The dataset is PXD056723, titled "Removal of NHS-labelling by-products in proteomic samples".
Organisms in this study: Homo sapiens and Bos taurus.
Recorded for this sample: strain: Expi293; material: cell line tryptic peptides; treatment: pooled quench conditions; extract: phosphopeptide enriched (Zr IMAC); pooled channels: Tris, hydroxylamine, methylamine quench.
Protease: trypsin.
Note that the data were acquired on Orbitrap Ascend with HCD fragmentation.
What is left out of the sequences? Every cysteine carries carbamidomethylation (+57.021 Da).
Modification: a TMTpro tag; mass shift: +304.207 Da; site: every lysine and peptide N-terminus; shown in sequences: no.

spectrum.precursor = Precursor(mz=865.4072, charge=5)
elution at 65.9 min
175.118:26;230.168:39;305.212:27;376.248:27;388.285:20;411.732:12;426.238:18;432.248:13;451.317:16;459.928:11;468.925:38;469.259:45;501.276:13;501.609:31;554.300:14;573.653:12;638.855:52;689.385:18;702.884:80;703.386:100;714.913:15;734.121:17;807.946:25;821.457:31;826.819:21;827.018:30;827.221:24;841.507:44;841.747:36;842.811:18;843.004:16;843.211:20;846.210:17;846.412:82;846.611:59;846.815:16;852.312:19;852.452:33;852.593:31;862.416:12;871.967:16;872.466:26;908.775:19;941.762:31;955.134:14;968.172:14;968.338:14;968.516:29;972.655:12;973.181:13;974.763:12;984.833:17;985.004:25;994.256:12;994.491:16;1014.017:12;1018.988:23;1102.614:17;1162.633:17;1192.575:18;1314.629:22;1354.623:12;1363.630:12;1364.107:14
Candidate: AHSEKDQPPFGDS[+79.9663]DDS[+79.9663]VEADKSSPGIHLER (less likely, 25%); AHSEKDQPPFGDS[+79.9663]DDSVEADKSS[+79.9663]PGIHLER (less likely, 25%); AHSEKDQPPFGDSDDS[+79.9663]VEADKSS[+79.9663]PGIHLER (less likely, 15%); AHSEKDQPPFGDSDDSVEADKS[+79.9663]S[+79.9663]PGIHLER (less likely, 15%)
Peak labels, taking the likeliest candidate:
703.386  b7++ M+1
702.884  b7++
638.855  b6++
469.259  b7+++ M+1
468.925  b7+++
821.457  y7
376.248  b1
305.212  intact tag
175.118  y1
872.466  y13++ M+1
426.238  b6+++
871.967  y13++
554.300  y4
501.276  b8+++